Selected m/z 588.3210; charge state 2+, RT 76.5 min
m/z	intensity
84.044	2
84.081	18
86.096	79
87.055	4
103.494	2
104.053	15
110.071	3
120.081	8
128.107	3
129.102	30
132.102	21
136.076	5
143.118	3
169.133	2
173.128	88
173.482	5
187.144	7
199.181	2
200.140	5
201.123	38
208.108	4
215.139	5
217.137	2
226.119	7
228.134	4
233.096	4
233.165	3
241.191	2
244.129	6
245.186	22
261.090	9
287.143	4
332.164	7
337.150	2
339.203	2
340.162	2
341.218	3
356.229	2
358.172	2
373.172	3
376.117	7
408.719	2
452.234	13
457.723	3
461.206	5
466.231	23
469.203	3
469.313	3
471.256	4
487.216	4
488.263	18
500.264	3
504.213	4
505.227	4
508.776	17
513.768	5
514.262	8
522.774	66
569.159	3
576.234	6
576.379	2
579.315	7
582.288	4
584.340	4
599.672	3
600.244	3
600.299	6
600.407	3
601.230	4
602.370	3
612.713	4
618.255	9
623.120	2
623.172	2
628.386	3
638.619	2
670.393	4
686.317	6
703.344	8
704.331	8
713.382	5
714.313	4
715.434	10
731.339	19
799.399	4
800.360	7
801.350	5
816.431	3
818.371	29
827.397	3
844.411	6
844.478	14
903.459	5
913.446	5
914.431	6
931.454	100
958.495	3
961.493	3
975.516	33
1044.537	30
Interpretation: SLMEDKNLLL
Confidence in the match: 99%
Other possibilities: none close
Modifications: none
Precursor error: +0.6 ppm
Intensity explained: 74%
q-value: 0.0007
Neutral mass: 1174.627 Da
Residues the ladder does not order: S1-L2
Annotation: {"E-H2O immonium": 84.044, "K-NH3 immonium": 84.081, "L/I immonium": 86.096, "N immonium": 87.055, "M immonium": 104.053, "y1": 132.102, "a2": 173.128, "internal-NL-CO": 200.140, "b2": 201.123, "internal-NL": 228.134, "internal-ME-CO": 233.096, "internal-DK": 244.129, "y2": 245.186, "internal-ME": 261.090, "b3": 332.164, "internal-NLL": 341.218, "internal-KNL": 356.229, "internal-DKN": 358.172, "internal-EDK": 373.172, "internal-MED": 376.117, "b8-NH3++": 457.723, "b4": 461.206, "b8++": 466.231, "internal-KNLL": 469.313, "internal-DKNL": 471.256, "internal-EDKN": 487.216, "y8++": 488.263, "internal-MEDK": 504.213, "b9-H2O++": 513.768, "b9-NH3++": 514.262, "b9++": 522.774, "b5": 576.234, "parent-H2O++": 579.315, "y5": 600.407, "b6-H2O": 686.317, "b6": 704.331, "y6": 715.434, "b7-H2O": 800.360, "b7-NH3": 801.350, "b7": 818.371, "y7": 844.478, "a8": 903.459, "b8-H2O": 913.446, "b8-NH3": 914.431, "b8": 931.454, "y8-NH3": 958.495, "y8": 975.516, "b9": 1044.537}

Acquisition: Sample origin: Homo sapiens. Sample conditions: run type: fraction series; strain: SK-N-MC expressing HLA-A*02:01; material: cells; health: Ewing sarcoma; treatment: interferon gamma; dose: 100 IU/mL; time: 24 h; extract: HLA class I peptides (bb7.2 immunoprecipitation); fraction: 7. Note that the peptides were measured with no protease digestion. The mass spectrometer used was Orbitrap Fusion, with HCD as the fragmentation method.